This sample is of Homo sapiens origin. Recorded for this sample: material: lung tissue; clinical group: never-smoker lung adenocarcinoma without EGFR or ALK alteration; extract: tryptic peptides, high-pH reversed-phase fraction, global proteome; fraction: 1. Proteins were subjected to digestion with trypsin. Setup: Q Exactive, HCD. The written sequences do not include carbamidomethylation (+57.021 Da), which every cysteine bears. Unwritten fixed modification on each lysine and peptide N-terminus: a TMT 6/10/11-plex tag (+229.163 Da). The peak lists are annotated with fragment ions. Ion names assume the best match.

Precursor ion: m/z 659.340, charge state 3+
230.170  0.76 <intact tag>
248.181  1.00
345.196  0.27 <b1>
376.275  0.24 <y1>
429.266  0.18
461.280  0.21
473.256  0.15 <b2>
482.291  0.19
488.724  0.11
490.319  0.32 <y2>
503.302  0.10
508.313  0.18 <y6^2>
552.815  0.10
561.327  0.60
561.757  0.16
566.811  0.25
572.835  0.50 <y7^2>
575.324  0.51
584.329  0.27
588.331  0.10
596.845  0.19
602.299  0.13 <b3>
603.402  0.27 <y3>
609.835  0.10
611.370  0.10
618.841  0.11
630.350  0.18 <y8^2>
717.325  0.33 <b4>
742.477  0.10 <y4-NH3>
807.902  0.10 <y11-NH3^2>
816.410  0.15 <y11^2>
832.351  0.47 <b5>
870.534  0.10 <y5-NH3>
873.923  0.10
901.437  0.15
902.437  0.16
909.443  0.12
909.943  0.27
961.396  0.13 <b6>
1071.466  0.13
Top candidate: DQEDDEQQRLNK (high)
Bond coverage: 9 of 11
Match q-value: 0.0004
Observed mass: 1974.998 Da
Order not fixed by the main ion series: Q7-R9